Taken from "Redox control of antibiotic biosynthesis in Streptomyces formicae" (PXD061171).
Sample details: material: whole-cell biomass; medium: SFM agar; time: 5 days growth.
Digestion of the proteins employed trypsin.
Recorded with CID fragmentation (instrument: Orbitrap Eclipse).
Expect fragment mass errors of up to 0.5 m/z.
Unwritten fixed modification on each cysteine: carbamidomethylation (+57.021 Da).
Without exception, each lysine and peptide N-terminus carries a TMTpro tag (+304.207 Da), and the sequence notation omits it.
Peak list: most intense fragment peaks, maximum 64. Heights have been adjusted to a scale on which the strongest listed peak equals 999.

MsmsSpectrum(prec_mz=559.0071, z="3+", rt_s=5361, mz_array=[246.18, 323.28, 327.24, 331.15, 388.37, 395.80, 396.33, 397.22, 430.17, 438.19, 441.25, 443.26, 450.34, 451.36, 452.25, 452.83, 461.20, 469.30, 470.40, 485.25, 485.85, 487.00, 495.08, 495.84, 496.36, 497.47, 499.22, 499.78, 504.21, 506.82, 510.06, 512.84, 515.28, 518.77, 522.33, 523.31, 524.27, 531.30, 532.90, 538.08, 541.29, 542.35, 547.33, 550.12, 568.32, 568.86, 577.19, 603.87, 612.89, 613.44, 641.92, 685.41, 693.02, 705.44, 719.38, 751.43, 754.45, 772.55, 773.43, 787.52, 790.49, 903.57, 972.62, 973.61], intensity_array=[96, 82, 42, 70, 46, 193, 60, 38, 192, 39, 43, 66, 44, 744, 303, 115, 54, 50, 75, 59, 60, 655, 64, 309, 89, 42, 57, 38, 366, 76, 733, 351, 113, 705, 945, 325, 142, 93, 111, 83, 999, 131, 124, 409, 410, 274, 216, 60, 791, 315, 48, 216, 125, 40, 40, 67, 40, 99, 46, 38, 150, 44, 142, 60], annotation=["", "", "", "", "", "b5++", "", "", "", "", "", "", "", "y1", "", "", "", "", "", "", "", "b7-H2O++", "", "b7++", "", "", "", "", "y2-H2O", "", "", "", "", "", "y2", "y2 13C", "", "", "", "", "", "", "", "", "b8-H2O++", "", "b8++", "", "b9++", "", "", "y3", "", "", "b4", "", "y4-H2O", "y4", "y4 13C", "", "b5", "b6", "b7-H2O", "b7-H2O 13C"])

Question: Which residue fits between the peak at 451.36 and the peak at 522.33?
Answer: The step is 70.97; alanine (A) has residue mass 71.04 and matches it.

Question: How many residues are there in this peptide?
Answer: The peptide is 10 residues long.

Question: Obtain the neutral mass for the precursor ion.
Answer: M = (m/z − 1.00728) × 3 = 1673.999 Da.

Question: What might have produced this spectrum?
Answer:
1) GFPLALSYAK [very high, 99%]

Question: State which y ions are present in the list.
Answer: y1, y2, y3 and y4.

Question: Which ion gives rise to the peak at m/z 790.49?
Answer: The annotation at m/z 790.49 is b5, which stands for the first 5 residues (GFPLA), charge 1+.

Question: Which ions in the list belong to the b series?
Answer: b4, b5, b6, b7, b8 and b9.

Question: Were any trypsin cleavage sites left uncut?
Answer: It has none.